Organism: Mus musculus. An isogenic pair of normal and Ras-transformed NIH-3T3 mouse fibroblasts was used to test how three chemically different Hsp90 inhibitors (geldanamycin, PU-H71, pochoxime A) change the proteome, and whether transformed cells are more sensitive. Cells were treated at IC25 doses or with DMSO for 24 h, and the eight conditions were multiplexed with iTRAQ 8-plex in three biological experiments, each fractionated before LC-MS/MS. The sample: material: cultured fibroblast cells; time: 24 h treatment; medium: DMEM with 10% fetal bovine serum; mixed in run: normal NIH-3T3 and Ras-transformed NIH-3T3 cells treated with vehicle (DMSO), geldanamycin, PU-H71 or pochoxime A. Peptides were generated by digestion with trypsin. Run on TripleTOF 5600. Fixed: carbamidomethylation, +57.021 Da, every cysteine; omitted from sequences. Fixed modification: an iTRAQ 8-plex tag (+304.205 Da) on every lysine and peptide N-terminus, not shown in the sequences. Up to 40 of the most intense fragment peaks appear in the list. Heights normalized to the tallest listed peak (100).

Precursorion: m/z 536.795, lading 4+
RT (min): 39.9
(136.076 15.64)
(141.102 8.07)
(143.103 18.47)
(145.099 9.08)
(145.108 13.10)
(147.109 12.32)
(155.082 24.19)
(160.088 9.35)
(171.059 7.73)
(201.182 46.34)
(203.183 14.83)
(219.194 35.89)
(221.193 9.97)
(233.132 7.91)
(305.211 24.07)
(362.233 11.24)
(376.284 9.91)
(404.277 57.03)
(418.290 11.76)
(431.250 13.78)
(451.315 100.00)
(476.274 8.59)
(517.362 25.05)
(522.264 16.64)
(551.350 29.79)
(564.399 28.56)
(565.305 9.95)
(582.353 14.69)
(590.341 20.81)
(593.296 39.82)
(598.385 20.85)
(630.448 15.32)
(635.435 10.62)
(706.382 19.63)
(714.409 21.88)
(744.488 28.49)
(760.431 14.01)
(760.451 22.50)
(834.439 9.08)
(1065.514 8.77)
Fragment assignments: 451.315: y1; 593.296: b3; 305.211: intact tag; 598.385: y2; 706.382: b4; 522.264: b2; 362.233: b1; 565.305: a3; 834.439: b5; 1065.514: b7
Match: GCALQCAILSPAFK
How sure: near certain
PTMs: only the fixed ones | Formula: C81[13C]14H158N24[15N]2O25S2 | Monoisotopic mass: 2143.1743 Da | Matched intensity: 31% | Bond coverage: 8 of 13 | Residues the ladder does not order: C6-A7, I8-A12